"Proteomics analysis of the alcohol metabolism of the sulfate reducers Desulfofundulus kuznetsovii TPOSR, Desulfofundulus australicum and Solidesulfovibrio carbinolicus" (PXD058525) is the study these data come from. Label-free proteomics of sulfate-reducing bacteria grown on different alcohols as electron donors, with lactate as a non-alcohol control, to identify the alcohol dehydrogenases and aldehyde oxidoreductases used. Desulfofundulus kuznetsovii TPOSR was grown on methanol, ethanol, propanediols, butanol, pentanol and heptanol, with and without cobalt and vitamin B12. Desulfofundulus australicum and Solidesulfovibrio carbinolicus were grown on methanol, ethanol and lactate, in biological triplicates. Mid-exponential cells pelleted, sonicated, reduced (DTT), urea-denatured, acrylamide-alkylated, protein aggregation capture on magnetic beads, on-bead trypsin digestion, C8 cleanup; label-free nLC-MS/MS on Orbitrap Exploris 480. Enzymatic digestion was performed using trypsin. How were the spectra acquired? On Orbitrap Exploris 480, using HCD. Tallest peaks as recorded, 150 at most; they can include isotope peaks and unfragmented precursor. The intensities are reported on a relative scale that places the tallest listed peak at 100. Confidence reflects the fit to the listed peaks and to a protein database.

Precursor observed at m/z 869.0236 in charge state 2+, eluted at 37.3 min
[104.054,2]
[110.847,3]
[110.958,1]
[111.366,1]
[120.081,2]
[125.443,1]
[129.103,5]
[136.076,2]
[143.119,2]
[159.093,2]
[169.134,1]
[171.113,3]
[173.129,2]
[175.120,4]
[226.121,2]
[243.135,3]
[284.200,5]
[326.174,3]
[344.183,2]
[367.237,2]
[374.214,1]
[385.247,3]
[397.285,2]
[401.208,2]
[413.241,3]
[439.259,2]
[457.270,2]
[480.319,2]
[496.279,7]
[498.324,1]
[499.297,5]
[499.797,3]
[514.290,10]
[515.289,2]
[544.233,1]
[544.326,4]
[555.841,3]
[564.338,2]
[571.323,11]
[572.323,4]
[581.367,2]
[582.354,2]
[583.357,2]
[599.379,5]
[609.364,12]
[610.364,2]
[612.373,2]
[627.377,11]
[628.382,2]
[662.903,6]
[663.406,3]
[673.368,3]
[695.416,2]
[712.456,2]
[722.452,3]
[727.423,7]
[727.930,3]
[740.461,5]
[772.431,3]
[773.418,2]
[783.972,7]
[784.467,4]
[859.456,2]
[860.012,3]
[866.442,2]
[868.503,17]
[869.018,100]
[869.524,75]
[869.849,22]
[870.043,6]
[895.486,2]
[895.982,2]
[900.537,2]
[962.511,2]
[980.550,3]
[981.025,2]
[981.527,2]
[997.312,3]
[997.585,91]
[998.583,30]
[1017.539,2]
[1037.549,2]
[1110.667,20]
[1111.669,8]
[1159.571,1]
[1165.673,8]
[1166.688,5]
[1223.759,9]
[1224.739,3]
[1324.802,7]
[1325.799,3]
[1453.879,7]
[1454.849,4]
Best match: GIIETLLPKVEAVAQR
Est. probability: 0.99
Monoisotopic mass: 1736.0196 Da
Error: +7.5 ppm
Intensity explained: 76%
Backbone bonds with an ion: 12 of 15
From protein: Uncharacterized protein (C3Y92_06070, A0A4P6HLM1)
Neutral mass: 1736.033 Da
Order not shown by the fragments: G1-I2, A12-V13, A14-Q15
Ion assignments: 869.018 -> parent++, 997.585 -> y9, 869.524 -> parent++ isotope, 998.583 -> y9 isotope, 1110.667 -> y10, 609.364 -> b6-H2O, 627.377 -> b6, 514.290 -> b5, 1223.759 -> y11, 1111.669 -> y10 isotope, 783.972 -> y14++, 1324.802 -> y12, 496.279 -> b5-H2O, 727.423 -> y13++, 662.903 -> y12++, 284.200 -> b3, 740.461 -> b7, 599.379 -> a6, 499.297 -> y9++, 784.467 -> y14++ isotope, 544.326 -> y5, 175.120 -> y1, 385.247 -> a4, 727.930 -> y13++ isotope, 673.368 -> y6, 980.550 -> y9-NH3, 772.431 -> y7, 722.452 -> b7-H2O, 1325.799 -> y12 isotope, 413.241 -> b4, 171.113 -> b2, 326.174 -> internal IET-H2O, 860.012 -> parent-H2O++, 499.797 -> y9++ isotope, 555.841 -> y10++, 663.406 -> y12++ isotope, 243.135 -> internal IE, 344.183 -> internal IET, 143.119 -> a2, 457.270 -> internal IIET, 515.289 -> b5 isotope, 610.364 -> b6-H2O isotope, 628.382 -> b6 isotope, 612.373 -> y11++, 900.537 -> y8, 374.214 -> y3